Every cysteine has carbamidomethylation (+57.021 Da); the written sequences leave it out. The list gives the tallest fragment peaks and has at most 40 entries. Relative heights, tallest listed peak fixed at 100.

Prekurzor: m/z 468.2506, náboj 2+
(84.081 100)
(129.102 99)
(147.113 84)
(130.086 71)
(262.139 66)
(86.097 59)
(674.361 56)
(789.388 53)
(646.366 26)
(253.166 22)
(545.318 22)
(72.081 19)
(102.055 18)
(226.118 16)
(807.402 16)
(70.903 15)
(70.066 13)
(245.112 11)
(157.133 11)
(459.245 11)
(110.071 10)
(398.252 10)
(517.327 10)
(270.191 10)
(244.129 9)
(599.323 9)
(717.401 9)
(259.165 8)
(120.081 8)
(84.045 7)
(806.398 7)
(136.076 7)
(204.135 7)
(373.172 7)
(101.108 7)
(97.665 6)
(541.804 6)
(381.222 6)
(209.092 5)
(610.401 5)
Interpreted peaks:
ion	m/z
y1	147.113
y2	262.139
b2	270.191
b3	398.252
b4	545.318
b5	674.361
b6	789.388
y1-H2O	129.102
y1-NH3	130.086
y2-H2O	244.129
y2-NH3	245.112
y3-H2O	373.172
b2-NH3	253.166
b3-NH3	381.222
a4	517.327
a5	646.366
precursor-H2O(2+)	459.245
imm. E-H2O	84.045
imm. K-NH3	84.081
imm. L/I	86.097
imm. K	101.108
imm. E	102.055
imm. F	120.081
Possible identities:
  IRQFEN(+0.98)K	very high, 99%
Molecular formula: C41H66N12O13 | Theoretical neutral mass: 934.4872 Da | Share of listed intensity explained: 82% | Backbone bonds with an ion: 5 of 6 | Residues the ladder does not order: I1-R2

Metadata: The proteins had been digested by trypsin. Acquisition: HCD on Q Exactive Plus.